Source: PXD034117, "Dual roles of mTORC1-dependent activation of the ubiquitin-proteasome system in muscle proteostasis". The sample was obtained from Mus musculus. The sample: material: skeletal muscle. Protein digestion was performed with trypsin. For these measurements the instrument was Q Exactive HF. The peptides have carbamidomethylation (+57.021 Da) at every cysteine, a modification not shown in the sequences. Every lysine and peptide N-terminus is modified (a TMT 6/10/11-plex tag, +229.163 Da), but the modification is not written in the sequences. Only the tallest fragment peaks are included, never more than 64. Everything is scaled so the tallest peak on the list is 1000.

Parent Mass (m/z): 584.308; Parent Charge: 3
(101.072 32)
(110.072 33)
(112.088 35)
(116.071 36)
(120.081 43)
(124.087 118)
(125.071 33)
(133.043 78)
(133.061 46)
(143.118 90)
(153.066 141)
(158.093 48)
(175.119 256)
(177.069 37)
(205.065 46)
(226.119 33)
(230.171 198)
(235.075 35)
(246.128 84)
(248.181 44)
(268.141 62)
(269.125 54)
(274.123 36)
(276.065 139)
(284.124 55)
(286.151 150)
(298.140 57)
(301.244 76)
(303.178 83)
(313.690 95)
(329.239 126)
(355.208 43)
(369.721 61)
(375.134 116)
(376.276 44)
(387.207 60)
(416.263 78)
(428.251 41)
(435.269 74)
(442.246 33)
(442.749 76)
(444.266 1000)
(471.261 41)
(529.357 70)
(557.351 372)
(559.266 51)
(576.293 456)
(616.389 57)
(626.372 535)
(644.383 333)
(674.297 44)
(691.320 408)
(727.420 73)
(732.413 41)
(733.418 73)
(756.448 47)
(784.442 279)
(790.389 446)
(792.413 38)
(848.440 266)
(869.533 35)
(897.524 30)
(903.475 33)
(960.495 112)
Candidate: VDISM(ox)GLVDCIQR - 0.99
Monoisotopic mass: 1749.8956 Da; Intensity explained: 79%
Matched peaks:
m/z 175.119: y1
m/z 303.178: y2
m/z 416.263: y3
m/z 576.293: y4
m/z 691.320: y5
m/z 790.389: y6
m/z 903.475: y7
m/z 960.495: y8
m/z 329.239: b1
m/z 444.266: b2
m/z 557.351: b3
m/z 644.383: b4
m/z 848.440: b6
m/z 158.093: y1-NH3
m/z 286.151: y2-NH3
m/z 559.266: y4-NH3
m/z 674.297: y5-NH3
m/z 626.372: b4-H2O
m/z 727.420: b5-CH4SO
m/z 784.442: b6-CH4SO
m/z 897.524: b7-CH4SO
m/z 301.244: a1
m/z 529.357: a3
m/z 616.389: a4
m/z 177.069: internal M(ox)G-CO
m/z 205.065: internal M(ox)G
m/z 235.075: internal SM(ox)
m/z 246.128: internal CI-CO
m/z 274.123: internal CI
m/z 276.065: internal DC
m/z 375.134: internal VDC
m/z 101.072: imm. Q
m/z 112.088: imm. R-NH3
m/z 133.043: imm. C(cam)
m/z 230.171: intact tag